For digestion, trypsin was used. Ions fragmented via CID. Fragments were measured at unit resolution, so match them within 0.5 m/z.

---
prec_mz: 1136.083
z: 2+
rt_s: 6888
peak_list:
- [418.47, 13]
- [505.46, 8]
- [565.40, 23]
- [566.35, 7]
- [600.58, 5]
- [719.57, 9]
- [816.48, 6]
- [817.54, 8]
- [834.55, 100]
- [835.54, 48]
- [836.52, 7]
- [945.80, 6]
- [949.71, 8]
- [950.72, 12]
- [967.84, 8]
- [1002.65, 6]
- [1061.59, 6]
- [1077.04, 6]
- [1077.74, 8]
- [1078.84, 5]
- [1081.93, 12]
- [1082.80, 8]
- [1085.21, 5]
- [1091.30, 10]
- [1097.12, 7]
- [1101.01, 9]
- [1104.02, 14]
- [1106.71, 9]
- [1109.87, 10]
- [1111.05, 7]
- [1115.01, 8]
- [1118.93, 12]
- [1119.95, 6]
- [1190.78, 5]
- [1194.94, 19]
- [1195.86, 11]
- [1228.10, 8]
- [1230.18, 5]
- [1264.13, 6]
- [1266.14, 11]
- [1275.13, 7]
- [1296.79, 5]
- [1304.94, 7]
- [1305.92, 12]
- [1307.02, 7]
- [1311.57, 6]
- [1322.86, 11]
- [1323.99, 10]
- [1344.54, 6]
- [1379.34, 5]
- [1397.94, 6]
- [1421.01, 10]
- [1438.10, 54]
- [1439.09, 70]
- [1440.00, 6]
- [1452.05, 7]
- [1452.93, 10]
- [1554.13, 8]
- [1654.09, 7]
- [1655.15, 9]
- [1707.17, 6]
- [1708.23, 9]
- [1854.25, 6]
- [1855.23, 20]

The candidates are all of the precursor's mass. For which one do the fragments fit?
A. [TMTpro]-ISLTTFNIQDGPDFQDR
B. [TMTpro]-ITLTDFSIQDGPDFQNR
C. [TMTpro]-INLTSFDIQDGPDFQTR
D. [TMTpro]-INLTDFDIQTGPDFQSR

A. Count of matched b and y ions: 18 for A, 8 for B, 5 for C and 2 for D.

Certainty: secure, 99%
Annotation: y4 at 565.40, y7 at 834.55, y9 at 1077.74, y10 at 1190.78, y14 at 1654.09, b2 at 505.46, b4 at 719.57, b6 at 967.84, b7 at 1081.93, b8 at 1194.94, b9 at 1322.86, b10 at 1438.10, b13 at 1707.17, b14 at 1854.25, y7-H2O at 816.48, y7-NH3 at 817.54, b3-H2O at 600.58, b6-NH3 at 950.72, b9-NH3 at 1305.92, b10-NH3 at 1421.01, b1 or y3 at 418.47, y4 13C at 566.35, y7 13C at 835.54, y9 13C at 1078.84, b7 13C at 1082.80, b8 13C at 1195.86, b9-NH3 13C at 1307.02, b9 13C at 1323.99, y14 13C at 1655.15